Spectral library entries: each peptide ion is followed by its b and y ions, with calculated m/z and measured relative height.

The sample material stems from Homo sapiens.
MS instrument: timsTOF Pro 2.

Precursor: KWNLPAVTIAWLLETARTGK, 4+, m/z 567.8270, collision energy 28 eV
320.184 60 [b5++]
355.703 71 [b6++]
381.709 82 [y7++]
438.251 76 [y8++]
455.761 73 [b8++]
461.283 89 [y4]
494.793 71 [y9++]
512.303 73 [b9++]
532.320 100 [y5]
542.309 85 [b4]
587.833 68 [y10++]
623.351 73 [y11++]
633.368 69 [y6]
679.893 53 [y12++]
710.398 50 [b6]
730.417 80 [y13++]
762.410 38 [y7]
779.951 65 [y14++]
809.467 27 [b7]
875.495 15 [y8]
910.515 43 [b8]
988.579 55 [y9]
1023.599 36 [b9]
1094.636 50 [b10]

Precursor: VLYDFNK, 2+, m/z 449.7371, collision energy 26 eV
261.156 73 [y2]
408.224 71 [y3]
523.251 60 [y4]
686.314 100 [y5]
752.361 54 [b6]
799.398 74 [y6]

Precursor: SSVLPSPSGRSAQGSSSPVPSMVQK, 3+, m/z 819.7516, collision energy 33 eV
274.140 64 [b3]
275.171 7 [y2]
387.224 28 [b4]
443.247 42 [y8++]
571.309 32 [b6]
627.826 27 [b13++]
656.336 23 [b14++]
689.365 20 [y6]
699.852 10 [b15++]
786.884 30 [b17++]
884.945 22 [b19++]
885.486 36 [y8]
943.973 35 [y19++]
972.518 19 [y9]
987.489 36 [y20++]
1036.016 100 [y21++]
1092.557 31 [y22++]
1126.585 10 [b12]
1203.604 11 [y12]
1398.697 9 [b15]
1572.761 5 [b17]

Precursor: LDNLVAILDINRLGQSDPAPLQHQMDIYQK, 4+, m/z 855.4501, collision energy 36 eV
229.118 34 [b2]
275.171 37 [y2]
343.161 42 [b3]
438.235 37 [y3]
456.245 100 [b4]
531.755 9 [y8++]
551.319 40 [y4]
555.314 45 [b5]
626.351 91 [b6]
666.346 15 [y5]
675.891 49 [b12++]
700.853 50 [y11++]
739.435 34 [b7]
784.898 46 [y13++]
797.386 13 [y6]
824.973 24 [b15++]
842.412 55 [y14++]
852.519 37 [b8]
885.928 32 [y15++]
925.445 14 [y7]
949.957 49 [y16++]
967.546 18 [b9]
974.529 41 [b18++]
978.468 34 [y17++]
1035.010 18 [y18++]
1062.504 12 [y8]
1080.630 22 [b10]
1170.082 35 [y20++]
1190.562 20 [y9]
1194.673 15 [b11]
1340.679 28 [y23++]
1377.224 24 [b25++]
1432.740 22 [y25++]
1520.880 28 [b14]

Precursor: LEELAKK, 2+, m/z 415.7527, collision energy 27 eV
243.134 52 [b2]
346.245 50 [y3]
372.177 14 [b3]
459.329 29 [y4]
485.261 42 [b4]
588.372 71 [y5]
684.393 33 [b6]
717.414 100 [y6]